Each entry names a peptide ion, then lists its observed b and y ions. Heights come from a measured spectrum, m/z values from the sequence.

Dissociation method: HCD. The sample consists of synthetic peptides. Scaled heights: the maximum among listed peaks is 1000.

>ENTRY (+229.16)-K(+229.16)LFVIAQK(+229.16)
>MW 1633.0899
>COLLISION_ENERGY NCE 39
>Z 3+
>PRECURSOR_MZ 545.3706
(294.218,230) (b1²⁺)
(350.760,380) (b2²⁺)
(376.276,270) (y1)
(424.294,1000) (b3²⁺)
(473.828,590) (b4²⁺)
(504.334,250) (y2)
(530.370,300) (b5²⁺)
(565.889,130) (b6²⁺)
(575.371,540) (y3)
(587.428,110) (b1)
(629.918,40) (b7²⁺)
(688.456,340) (y4)
(700.512,80) (b2)
(787.524,170) (y5)
(847.581,170) (b3)
(934.592,90) (y6)
(946.649,160) (b4)
(1047.676,60) (y7)
(1059.733,70) (b5)
(1130.770,40) (b6)
(1258.829,20) (b7)

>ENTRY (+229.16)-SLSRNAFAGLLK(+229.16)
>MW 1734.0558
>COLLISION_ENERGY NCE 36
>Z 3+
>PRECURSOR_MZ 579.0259
(245.184,40) (y2²⁺)
(301.726,20) (y3²⁺)
(317.202,140) (b1)
(337.213,470) (b4²⁺)
(376.276,1000) (y1)
(394.235,270) (b5²⁺)
(429.753,130) (b6²⁺)
(489.360,780) (y2)
(503.288,260) (b7²⁺)
(517.318,120) (b3)
(538.806,220) (b8²⁺)
(567.317,300) (b9²⁺)
(602.444,160) (y3)
(609.880,210) (y9²⁺)
(623.859,340) (b10²⁺)
(653.396,60) (y10²⁺)
(659.465,630) (y4)
(673.419,20) (b4)
(680.401,190) (b11²⁺)
(709.938,90) (y11²⁺)
(730.502,440) (y5)
(787.462,10) (b5)
(858.500,20) (b6)
(877.571,140) (y6)
(948.608,80) (y7)
(1005.568,30) (b7)
(1062.651,80) (y8)
(1076.605,40) (b8)
(1133.626,70) (b9)
(1246.711,80) (b10)
(1359.795,60) (b11)

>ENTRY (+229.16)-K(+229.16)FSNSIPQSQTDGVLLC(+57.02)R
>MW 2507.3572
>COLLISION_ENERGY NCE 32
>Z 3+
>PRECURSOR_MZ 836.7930
(175.119,43) (y1)
(335.150,43) (y2)
(367.752,14) (b2²⁺)
(411.268,29) (b3²⁺)
(448.234,43) (y3)
(468.289,129) (b4²⁺)
(511.805,1000) (b5²⁺)
(561.318,71) (y4)
(568.347,843) (b6²⁺)
(587.428,29) (b1)
(616.874,43) (b7²⁺)
(680.903,129) (b8²⁺)
(687.346,343) (y12²⁺)
(717.408,300) (y6)
(724.419,43) (b9²⁺)
(788.448,29) (b10²⁺)
(832.435,86) (y7)
(896.486,43) (b12²⁺)
(924.996,14) (b13²⁺)
(933.482,114) (y8)
(935.571,29) (b4)
(974.531,29) (b14²⁺)
(1022.604,171) (b5)
(1061.541,57) (y9)
(1135.688,243) (b6)
(1148.573,157) (y10)
(1276.631,29) (y11)
(1373.684,300) (y12)

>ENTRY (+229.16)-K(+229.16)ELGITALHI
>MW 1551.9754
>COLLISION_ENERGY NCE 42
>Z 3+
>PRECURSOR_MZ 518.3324
(132.102,10) (y1)
(269.161,380) (y2)
(294.218,20) (b1²⁺)
(358.739,140) (b2²⁺)
(382.245,10) (y3)
(415.281,100) (b3²⁺)
(443.792,500) (b4²⁺)
(500.334,510) (b5²⁺)
(550.858,1000) (b6²⁺)
(586.376,500) (b7²⁺)
(642.918,40) (b8²⁺)
(716.471,10) (b2)
(886.576,30) (b4)
(999.660,20) (b5)
(1100.708,20) (b6)
(1171.745,20) (b7)

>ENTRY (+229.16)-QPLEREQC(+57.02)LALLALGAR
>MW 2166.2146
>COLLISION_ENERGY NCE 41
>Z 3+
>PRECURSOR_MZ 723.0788
(175.119,710) (y1)
(246.156,40) (y2)
(303.178,170) (y3)
(358.229,1000) (b1)
(416.262,130) (y4)
(427.258,80) (b5²⁺)
(455.282,50) (b2)
(487.299,250) (y5)
(491.780,40) (b6²⁺)
(555.809,60) (b7²⁺)
(568.366,250) (b3)
(600.383,280) (y6)
(635.824,170) (b8²⁺)
(692.366,280) (b9²⁺)
(697.408,250) (b4)
(713.467,230) (y7)
(727.885,690) (b10²⁺)
(735.914,160) (y13²⁺)
(784.427,340) (b11²⁺)
(840.969,200) (b12²⁺)
(876.487,100) (b13²⁺)
(905.504,410) (y16²⁺)
(961.540,30) (b15²⁺)
(997.059,60) (b16²⁺)
(1057.619,130) (y10)
(1185.677,110) (y11)
(1314.720,70) (y12)

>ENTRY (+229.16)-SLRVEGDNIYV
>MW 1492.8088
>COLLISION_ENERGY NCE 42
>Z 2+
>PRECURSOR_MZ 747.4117
(118.086,20) (y1)
(281.150,100) (y2)
(317.202,60) (b1)
(407.753,70) (b5²⁺)
(430.286,60) (b2)
(436.264,20) (b6²⁺)
(493.777,1000) (b7²⁺)
(550.799,560) (b8²⁺)
(586.387,30) (b3)
(607.341,50) (b9²⁺)
(688.872,20) (b10²⁺)
(814.498,30) (b5)
(871.520,20) (b6)
(986.547,240) (b7)
(1100.590,240) (b8)
(1213.674,10) (b9)

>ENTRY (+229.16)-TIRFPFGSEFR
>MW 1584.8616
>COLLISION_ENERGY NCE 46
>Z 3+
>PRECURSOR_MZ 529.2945
(175.119,895) (y1)
(300.705,505) (b3²⁺)
(322.187,1000) (y2)
(331.218,737) (b1)
(374.239,74) (b4²⁺)
(420.206,21) (y7²⁺)
(422.766,42) (b5²⁺)
(444.302,463) (b2)
(451.230,53) (y3)
(496.300,42) (b6²⁺)
(524.811,126) (b7²⁺)
(538.262,74) (y4)
(568.327,95) (b8²⁺)
(571.791,11) (y9²⁺)
(595.283,453) (y5)
(600.403,32) (b3)
(628.333,21) (y10²⁺)
(632.848,53) (b9²⁺)
(706.382,21) (b10²⁺)
(742.352,432) (y6)
(747.471,11) (b4)
(839.405,547) (y7)
(986.473,158) (y8)
(1048.614,11) (b7)
(1135.646,11) (b8)

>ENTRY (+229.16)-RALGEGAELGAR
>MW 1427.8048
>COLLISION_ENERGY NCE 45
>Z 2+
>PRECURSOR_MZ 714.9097
(175.119,1000) (y1)
(246.156,80) (y2)
(303.178,140) (y3)
(386.271,280) (b1)
(407.243,190) (b6²⁺)
(416.262,540) (y4)
(442.761,200) (b7²⁺)
(457.308,40) (b2)
(507.283,480) (b8²⁺)
(545.304,40) (y5)
(563.825,70) (b9²⁺)
(592.335,80) (b10²⁺)
(616.341,50) (y6)
(627.854,50) (b11²⁺)
(673.363,320) (y7)
(756.457,130) (b5)
(802.405,40) (y8)
(813.478,150) (b6)
(859.427,220) (y9)
(884.515,160) (b7)
(972.511,160) (y10)
(1013.558,310) (b8)
(1043.548,300) (y11)
(1126.642,30) (b9)
(1183.663,70) (b10)

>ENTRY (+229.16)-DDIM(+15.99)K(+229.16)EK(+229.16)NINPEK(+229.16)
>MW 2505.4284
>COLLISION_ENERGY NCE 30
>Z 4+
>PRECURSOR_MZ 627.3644
(301.689,333) (y3²⁺)
(345.197,167) (b1)
(376.276,333) (y1)
(460.224,333) (b2)
(559.986,167) (b8³⁺)
(597.681,333) (b9³⁺)
(602.371,1000) (y3)
(635.695,1000) (b10³⁺)
(683.078,167) (y11³⁺)
(716.414,333) (y4)

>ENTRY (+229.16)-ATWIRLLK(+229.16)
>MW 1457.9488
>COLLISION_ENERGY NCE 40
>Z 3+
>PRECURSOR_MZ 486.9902
(301.207,267) (b1)
(376.276,917) (y1)
(379.776,50) (y4²⁺)
(402.255,650) (b2)
(429.263,400) (b5²⁺)
(436.318,50) (y5²⁺)
(485.805,67) (b6²⁺)
(489.360,850) (y2)
(529.358,100) (y6²⁺)
(542.347,117) (b7²⁺)
(579.882,167) (y7²⁺)
(588.334,1000) (b3)
(602.444,667) (y3)
(701.418,250) (b4)
(758.545,17) (y4)
(1083.688,17) (b7)

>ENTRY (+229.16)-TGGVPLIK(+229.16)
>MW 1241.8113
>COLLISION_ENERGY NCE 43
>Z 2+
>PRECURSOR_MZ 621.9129
(331.218,140) (b1)
(376.276,520) (y1)
(388.239,120) (b2)
(445.261,740) (b3)
(489.360,310) (y2)
(544.329,690) (b4)
(602.444,70) (y3)
(641.382,80) (b5)
(699.497,1000) (y4)
(754.466,220) (b6)
(798.565,30) (y5)
(855.586,30) (y6)
(867.550,100) (b7)
(912.608,80) (y7)

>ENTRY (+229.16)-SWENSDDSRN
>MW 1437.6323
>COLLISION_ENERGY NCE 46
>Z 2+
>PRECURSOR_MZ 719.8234
(133.061,150) (y1)
(317.202,680) (b1)
(376.194,1000) (y3)
(491.221,230) (y4)
(503.282,320) (b2)
(632.324,600) (b3)
(693.280,130) (y6)
(746.367,260) (b4)
(936.365,110) (y8)
(948.426,150) (b6)
(1063.453,180) (b7)

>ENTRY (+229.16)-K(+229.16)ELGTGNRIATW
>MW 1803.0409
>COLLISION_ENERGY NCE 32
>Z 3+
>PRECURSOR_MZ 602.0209
(205.097,545) (y1)
(294.218,273) (b1²⁺)
(306.145,418) (y2)
(358.739,1000) (b2²⁺)
(415.281,309) (b3²⁺)
(443.792,327) (b4²⁺)
(494.316,255) (b5²⁺)
(522.826,255) (b6²⁺)
(579.848,273) (b7²⁺)
(657.898,200) (b8²⁺)
(749.959,309) (b10²⁺)
(800.483,309) (b11²⁺)
(817.432,309) (y7)
(918.479,273) (y8)
(975.501,891) (y9)
(1088.585,545) (y10)
(1217.627,273) (y11)

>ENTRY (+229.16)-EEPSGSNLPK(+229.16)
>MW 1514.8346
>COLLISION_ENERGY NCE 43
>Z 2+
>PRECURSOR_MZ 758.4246
(359.213,540) (b1)
(376.276,200) (y1)
(473.328,1000) (y2)
(488.255,480) (b2)
(585.308,40) (b3)
(586.413,60) (y3)
(672.340,40) (b4)
(700.456,20) (y4)
(729.362,50) (b5)
(787.488,20) (y5)
(816.394,70) (b6)
(844.509,20) (y6)
(930.437,210) (b7)
(1028.594,50) (y8)
(1043.521,50) (b8)